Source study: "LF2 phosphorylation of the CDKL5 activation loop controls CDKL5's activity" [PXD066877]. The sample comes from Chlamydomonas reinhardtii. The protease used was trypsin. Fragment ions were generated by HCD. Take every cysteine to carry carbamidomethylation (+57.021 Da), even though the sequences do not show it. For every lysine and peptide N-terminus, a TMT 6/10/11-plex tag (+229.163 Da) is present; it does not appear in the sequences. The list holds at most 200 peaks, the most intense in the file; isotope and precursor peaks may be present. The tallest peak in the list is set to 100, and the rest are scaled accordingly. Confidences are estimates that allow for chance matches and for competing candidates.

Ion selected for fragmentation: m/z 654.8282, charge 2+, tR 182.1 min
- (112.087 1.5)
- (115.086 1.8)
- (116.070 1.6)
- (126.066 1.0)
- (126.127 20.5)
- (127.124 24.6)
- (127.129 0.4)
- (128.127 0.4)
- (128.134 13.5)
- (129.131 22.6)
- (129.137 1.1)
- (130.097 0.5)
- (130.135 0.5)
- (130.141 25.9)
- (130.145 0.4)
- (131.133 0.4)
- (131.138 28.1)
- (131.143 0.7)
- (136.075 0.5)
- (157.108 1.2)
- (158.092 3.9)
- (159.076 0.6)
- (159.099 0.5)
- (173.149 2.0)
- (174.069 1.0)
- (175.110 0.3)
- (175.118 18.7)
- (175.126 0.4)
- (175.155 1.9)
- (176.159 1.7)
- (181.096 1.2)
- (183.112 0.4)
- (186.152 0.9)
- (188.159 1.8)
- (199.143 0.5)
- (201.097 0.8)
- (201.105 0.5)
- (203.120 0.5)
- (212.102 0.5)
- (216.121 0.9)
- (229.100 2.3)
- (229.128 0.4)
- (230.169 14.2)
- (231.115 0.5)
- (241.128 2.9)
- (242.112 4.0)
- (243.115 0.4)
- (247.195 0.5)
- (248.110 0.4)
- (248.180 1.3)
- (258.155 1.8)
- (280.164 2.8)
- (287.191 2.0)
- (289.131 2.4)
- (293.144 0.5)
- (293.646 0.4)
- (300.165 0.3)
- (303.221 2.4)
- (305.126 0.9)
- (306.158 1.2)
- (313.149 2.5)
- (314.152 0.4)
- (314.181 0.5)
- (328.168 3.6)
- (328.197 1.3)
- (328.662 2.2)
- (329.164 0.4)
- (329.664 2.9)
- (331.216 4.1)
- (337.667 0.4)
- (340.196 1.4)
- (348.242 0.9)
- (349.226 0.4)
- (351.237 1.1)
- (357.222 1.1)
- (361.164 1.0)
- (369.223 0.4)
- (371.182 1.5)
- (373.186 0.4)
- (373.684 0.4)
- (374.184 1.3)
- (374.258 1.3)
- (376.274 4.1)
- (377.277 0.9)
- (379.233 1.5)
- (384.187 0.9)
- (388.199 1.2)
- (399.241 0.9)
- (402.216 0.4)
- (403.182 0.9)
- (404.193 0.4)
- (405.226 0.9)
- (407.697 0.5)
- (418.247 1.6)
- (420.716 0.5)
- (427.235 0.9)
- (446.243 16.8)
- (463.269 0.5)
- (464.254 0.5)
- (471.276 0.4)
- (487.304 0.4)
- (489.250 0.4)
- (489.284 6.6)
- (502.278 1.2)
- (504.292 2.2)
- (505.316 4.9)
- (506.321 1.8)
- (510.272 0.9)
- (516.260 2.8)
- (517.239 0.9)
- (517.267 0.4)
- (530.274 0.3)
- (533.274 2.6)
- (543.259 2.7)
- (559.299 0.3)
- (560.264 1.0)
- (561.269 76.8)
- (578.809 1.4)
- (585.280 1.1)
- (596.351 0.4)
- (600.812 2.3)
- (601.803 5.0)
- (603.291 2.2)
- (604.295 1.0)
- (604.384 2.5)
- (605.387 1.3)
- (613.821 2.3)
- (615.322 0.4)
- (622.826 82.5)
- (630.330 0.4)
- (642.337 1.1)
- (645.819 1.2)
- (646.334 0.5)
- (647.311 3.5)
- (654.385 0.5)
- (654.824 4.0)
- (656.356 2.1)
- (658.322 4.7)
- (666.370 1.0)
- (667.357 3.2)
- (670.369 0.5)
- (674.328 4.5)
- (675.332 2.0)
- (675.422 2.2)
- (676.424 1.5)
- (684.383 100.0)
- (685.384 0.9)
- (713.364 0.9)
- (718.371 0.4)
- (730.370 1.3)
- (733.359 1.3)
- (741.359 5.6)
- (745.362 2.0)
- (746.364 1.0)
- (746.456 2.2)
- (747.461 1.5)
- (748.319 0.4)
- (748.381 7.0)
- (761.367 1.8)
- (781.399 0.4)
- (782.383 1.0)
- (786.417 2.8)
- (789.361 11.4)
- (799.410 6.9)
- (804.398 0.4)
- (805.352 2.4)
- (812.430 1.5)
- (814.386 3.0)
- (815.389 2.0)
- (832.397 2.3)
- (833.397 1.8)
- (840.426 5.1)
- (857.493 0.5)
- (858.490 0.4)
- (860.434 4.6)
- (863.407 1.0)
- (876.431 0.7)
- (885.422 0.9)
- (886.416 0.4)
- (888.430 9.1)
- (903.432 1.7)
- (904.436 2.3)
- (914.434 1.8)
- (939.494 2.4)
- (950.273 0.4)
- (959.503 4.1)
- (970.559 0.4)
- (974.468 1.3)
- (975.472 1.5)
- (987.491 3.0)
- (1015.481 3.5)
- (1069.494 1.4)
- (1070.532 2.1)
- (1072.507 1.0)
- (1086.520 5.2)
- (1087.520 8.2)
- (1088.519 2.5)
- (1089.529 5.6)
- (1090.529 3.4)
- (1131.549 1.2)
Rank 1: TDDPM[Oxidation]VVMR - firm
Modifications: oxidation on M5 | Elemental formula: C51[13C]4H94N13[15N]O18S2 | Calculated mass: 1307.6416 Da | Error: +0.2 ppm | Bond coverage: 8 of 8 | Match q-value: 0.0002 | Measured neutral mass: 1307.642 Da | Stretches of unproven order: none
Peaks accounted for:
immonium R-NH3	112.087
reporter ion	126.127
reporter ion	127.124
reporter ion	127.129
reporter ion	128.127
reporter ion	128.134
reporter ion	129.131
reporter ion	129.137
reporter ion	130.135
reporter ion	130.141
reporter ion	130.145
reporter ion	131.133
reporter ion	131.138
reporter ion	131.143
y1-H2O	157.108
y1-NH3	158.092
y1	175.118
cleaved tag	230.169
y2-NH3	289.131
a1	303.221
y2	306.158
b1	331.216
y3-NH3	388.199
y3	405.226
a2	418.247
b2	446.243
y4	504.292
a3	533.274
b3-H2O	543.259
b3	561.269
parent-CH4SO^2+	622.826
a4	630.330
parent-H2O^2+	645.819
parent^2+	654.824
b4	658.322
y6-CH4SO	684.383
y6-CH4SO isotope	685.384
b5-CH4SO	741.359
y6	748.381
y7-CH4SO	799.410
b5	805.352
b6-CH4SO	840.426
y7	863.407
y8-CH4SO	914.434
b7-CH4SO	939.494
b8-CH4SO	1070.532